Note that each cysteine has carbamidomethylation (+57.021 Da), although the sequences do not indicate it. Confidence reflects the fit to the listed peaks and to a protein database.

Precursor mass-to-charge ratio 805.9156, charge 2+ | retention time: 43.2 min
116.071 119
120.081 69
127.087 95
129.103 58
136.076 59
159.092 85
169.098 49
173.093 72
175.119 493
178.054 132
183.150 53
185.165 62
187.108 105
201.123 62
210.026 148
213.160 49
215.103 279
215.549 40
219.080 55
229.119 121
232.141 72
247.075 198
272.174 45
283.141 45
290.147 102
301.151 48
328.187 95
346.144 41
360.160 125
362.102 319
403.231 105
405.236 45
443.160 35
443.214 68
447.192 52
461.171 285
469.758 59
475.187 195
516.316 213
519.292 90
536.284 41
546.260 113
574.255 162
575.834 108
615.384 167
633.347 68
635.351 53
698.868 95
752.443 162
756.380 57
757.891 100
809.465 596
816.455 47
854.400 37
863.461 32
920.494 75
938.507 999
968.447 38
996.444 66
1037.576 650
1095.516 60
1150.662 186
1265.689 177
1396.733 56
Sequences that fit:
  VDMDLVEGHVLIDR | 0.99
Elemental formula: C69H115N19O23S
Theoretical neutral mass: 1609.8134 Da
Intensity explained: 81%
Cleavages seen: 13 of 13
Source protein: HMA domain-containing protein (NITINOP_2170, A0A0S4KX94)
Residues: 61-74
Neutral mass: 1609.817 Da
Residues the ladder does not order: none
Fragment assignments:
y8 938.507
y9 1037.576
y7 809.465
y1 175.119
int. DMD 362.102
b4 461.171
b2 215.103
y4 516.316
int. DM 247.075
int. DMDL 475.187
y10 1150.662
y11 1265.689
y5 615.384
y6 752.443
b5 574.255
int. MDL 360.160
int. DL 229.119
a5 546.260
y10 2+ 575.834
a2 187.108
y3 403.231
y2 290.147
y12 2+ 698.868
int. DLV 328.187
y9 2+ 519.292
y8-H2O 920.494
y11 2+ 633.347
b9 996.444
int. DL-CO 201.123
int. LV-CO 185.165
b10 1095.516
y8 2+ 469.758
y13 2+ 756.380
y12 1396.733
int. DM-CO 219.080
int. LV 213.160
y7 2+ 405.236
b3 346.144
a9 968.447
b4-H2O 443.160

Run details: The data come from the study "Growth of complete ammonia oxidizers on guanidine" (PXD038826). Taxon: Candidatus Nitrospira inopinata. Protein digestion was performed with trypsin. Peptides were fragmented with HCD and the spectra were recorded on Q Exactive HF.